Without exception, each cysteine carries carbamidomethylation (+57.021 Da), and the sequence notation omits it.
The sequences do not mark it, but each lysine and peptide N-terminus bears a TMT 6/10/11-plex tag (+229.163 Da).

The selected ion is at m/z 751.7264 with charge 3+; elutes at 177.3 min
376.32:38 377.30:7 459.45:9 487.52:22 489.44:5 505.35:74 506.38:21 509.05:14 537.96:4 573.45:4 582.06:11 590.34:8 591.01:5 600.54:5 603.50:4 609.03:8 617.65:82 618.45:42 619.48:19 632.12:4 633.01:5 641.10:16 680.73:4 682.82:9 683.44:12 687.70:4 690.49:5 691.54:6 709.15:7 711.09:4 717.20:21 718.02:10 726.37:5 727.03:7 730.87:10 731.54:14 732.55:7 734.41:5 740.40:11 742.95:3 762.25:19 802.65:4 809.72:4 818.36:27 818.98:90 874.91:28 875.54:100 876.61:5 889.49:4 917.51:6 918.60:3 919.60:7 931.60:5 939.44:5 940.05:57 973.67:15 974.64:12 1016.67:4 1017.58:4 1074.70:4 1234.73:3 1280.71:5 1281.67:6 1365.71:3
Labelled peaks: y1 (376.32), y2 (505.35), y4 (731.54), y5 (802.65), y6 (889.49), b6 (919.60), b8^2 (582.06), b9^2 (617.65), b10^2 (682.82), b11^2 (726.37), b12^2 (762.25), b13^2 (818.36), b14^2 (874.91), b15^2 (939.44), y1 iso1 (377.30), y2 iso1 (506.38), y4 iso1 (732.55)
Leading candidate: SNNM[Oxidation]NLDQAMSALLEK (moderate, 80%); or SNNMNLDQAM[Oxidation]SALLEK (very low, 10%)
Too few site-determining ions to place the modification firmly.
Protein's organism: Homo sapiens

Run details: The specimen is from Homo sapiens. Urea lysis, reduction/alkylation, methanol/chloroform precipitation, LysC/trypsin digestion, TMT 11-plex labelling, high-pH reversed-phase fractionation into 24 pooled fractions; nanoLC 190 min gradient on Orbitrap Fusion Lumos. The proteins underwent trypsin digestion. Measured on Orbitrap Fusion Lumos (CID). MS2 resolution: low (0.5 m/z tolerance).